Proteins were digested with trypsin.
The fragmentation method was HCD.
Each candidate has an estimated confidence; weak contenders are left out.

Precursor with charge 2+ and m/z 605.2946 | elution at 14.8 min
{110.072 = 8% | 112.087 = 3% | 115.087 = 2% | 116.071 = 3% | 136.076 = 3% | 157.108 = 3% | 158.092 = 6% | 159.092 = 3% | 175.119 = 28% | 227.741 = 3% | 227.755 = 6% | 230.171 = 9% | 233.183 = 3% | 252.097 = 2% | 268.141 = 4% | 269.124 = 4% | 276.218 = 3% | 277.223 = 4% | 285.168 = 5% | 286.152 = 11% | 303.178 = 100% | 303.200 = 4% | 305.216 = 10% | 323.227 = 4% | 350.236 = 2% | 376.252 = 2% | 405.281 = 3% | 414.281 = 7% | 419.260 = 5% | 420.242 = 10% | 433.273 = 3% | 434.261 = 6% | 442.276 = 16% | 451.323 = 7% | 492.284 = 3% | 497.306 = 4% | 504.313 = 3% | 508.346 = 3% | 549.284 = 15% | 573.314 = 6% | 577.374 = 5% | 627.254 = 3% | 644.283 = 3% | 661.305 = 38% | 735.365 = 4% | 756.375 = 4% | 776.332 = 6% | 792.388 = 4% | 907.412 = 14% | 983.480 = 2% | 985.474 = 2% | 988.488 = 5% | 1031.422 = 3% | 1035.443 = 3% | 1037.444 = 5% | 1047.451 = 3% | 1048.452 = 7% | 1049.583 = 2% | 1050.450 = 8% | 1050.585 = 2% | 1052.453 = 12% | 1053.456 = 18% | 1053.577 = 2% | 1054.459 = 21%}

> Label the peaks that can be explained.
175.12,y1
303.18,y2
661.31,y5
776.33,y6
434.26,b1
549.28,b2
735.37,b3
792.39,b4
907.41,b5
157.11,y1-H2O
158.09,y1-NH3
285.17,y2-H2O
286.15,y2-NH3
644.28,y5-NH3
112.09,R-NH3 immonium
159.09,W immonium
305.22,tag ion

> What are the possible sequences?
[TMTpro]-EDWGDQR [99%]

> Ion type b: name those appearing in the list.
b1, b2, b3, b4 and b5.

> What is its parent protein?
C-type mannose receptor 2 (MRC2, Q9UBG0), residues 935 to 941.

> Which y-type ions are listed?
y1, y2, y5 and y6.

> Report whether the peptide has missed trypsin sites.
Missed cleavages: none.